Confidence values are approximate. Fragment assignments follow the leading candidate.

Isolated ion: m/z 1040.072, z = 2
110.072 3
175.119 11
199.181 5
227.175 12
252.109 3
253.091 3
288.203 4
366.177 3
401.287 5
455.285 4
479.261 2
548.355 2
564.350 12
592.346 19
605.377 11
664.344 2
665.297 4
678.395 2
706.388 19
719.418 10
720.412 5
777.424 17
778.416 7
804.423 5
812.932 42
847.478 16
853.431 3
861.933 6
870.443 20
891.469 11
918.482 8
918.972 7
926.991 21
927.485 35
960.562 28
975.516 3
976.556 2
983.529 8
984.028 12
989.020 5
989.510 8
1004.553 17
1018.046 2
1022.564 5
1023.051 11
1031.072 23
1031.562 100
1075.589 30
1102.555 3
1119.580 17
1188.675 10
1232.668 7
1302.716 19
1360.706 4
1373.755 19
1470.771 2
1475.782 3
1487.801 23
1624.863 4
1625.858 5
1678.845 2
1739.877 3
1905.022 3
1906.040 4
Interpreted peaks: 175.119 y1; 288.203 y2; 401.287 y3; 548.355 y4; 605.377 y5; 719.418 y6; 847.478 y7; 960.562 y8; 1075.589 y9; 1188.675 y10; 1302.716 y11; 1373.755 y12; 1487.801 y13; 1624.863 y14; 812.932 y14++; 1739.877 y15; 870.443 y15++; 926.991 y16++; 983.529 y17++; 227.175 b2; 455.285 b4; 592.346 b5; 706.388 b6; 777.424 b7; 891.469 b8; 1004.553 b9; 1119.580 b10; 1232.668 b11; 1678.845 b15; 1905.022 b17; 1470.771 y13-NH3; 804.423 y14-NH3++; 861.933 y15-NH3++; 918.482 y16-NH3++; 1102.555 b10-NH3; 199.181 a2; 564.350 a5; 678.395 a6; 976.556 a9; 1031.072 precursor-H2O++; 1031.562 precursor-NH3++; 252.109 int. HN; 253.091 int. DH; 366.177 int. LDH; 479.261 int. LLDH; 110.072 imm(H); 927.485 y16++ isotope; 984.028 y17++ isotope; 1625.858 y14 isotope; 1906.040 b17 isotope
Leading candidate: ILLDHNANIDIQNGFLLR [very strong, 99%]
Bond coverage: 17 of 17
Neutral mass: 2078.129 Da

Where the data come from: Conditions of this sample: run type: standard. Method used for fragmentation: HCD. No biological sample was used; the peptides were synthesised.